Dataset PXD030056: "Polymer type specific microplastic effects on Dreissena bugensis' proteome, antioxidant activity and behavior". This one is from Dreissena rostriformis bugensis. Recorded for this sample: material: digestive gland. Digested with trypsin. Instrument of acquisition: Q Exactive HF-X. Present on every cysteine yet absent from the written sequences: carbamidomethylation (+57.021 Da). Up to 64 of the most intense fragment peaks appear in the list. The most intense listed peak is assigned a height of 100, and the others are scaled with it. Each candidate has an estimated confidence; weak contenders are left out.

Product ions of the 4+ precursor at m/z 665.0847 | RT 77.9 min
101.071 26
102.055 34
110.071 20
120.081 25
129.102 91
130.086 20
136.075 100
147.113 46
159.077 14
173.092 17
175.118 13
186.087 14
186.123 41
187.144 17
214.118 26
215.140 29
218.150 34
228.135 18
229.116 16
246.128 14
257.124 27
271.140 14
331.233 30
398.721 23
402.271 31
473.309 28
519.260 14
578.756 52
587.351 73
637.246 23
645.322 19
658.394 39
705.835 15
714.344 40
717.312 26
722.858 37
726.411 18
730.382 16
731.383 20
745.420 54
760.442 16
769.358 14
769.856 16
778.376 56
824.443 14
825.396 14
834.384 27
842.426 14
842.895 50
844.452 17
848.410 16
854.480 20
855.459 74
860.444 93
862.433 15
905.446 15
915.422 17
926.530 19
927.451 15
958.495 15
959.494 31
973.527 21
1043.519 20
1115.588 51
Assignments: immonium Q 101.071; immonium E 102.055; immonium H 110.071; immonium F 120.081; y1-H2O+ 129.102; y1-NH3+ 130.086; y1+ 147.113; int SA 159.077; int AN 186.087; a2+ 187.144; b2+ 215.140; y2+ 218.150; int DL 229.116; int ANA 257.124; y3+ 331.233; y4+ 402.271; y5+ 473.309; b13+++ 519.260; y6+ 587.351; y7+ 658.394; b12-NH3++ 705.835; b12++ 714.344; y8+ 745.420; b13-NH3++ 769.856; b13++ 778.376; b14-NH3++ 834.384; y9-H2O+ 842.426; b14++ 842.895; b7+ 848.410; y9+ 860.444; y17++ 905.446; y10+ 973.527
Proposed peptides:
* LTKENFDLQH(ox)ANQELDSANAALAK (more likely than not)
Observed mass: 2656.310 Da